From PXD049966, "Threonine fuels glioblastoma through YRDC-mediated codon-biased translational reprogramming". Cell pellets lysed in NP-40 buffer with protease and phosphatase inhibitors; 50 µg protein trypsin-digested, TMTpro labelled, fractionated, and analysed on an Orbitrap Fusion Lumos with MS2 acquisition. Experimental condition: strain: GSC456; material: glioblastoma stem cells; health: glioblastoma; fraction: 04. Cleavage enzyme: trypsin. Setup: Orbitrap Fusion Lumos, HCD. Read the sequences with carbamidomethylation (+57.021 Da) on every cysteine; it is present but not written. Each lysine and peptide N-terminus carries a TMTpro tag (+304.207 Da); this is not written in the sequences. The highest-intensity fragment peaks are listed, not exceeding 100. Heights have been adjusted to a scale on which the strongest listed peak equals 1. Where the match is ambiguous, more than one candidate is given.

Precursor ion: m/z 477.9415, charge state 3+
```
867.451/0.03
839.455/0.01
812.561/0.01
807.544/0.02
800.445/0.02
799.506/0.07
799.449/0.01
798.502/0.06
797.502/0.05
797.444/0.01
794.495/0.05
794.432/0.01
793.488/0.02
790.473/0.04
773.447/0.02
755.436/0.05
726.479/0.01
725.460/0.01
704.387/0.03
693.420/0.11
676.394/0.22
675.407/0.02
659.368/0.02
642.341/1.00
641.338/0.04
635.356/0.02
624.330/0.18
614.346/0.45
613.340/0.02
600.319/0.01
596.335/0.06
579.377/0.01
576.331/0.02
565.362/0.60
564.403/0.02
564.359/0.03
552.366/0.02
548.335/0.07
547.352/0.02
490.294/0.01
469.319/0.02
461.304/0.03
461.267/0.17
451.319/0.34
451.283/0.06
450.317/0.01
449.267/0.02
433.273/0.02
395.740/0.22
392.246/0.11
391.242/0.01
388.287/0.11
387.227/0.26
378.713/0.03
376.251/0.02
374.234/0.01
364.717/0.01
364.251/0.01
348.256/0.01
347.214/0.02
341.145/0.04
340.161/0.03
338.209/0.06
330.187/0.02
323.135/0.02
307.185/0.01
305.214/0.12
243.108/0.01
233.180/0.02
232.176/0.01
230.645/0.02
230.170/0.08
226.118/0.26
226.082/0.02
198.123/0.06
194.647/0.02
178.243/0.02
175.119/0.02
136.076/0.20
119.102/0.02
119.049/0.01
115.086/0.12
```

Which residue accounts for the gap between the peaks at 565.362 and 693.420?
Gap 128.058: glutamine (Q), residue mass 128.059.

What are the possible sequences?
SSYPQNK
Confidence: 0.95

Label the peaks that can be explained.
136.076 imm Y; 198.123 internal PQ-CO; 226.118 internal PQ; 243.108 internal QN; 305.214 intact tag; 340.161 internal PQN; 347.214 y3^2+; 364.251 a1; 387.227 y4-NH3^2+; 392.246 b1; 395.740 y4^2+; 451.283 a2; 451.319 y1; 461.267 b2-H2O; 547.352 y2-H2O; 548.335 y2-NH3; 565.362 y2; 614.346 a3; 624.330 b3-H2O; 642.341 b3; 675.407 y3-H2O; 676.394 y3-NH3; 693.420 y3; 773.447 y4-NH3; 790.473 y4; 839.455 a5; 867.451 b5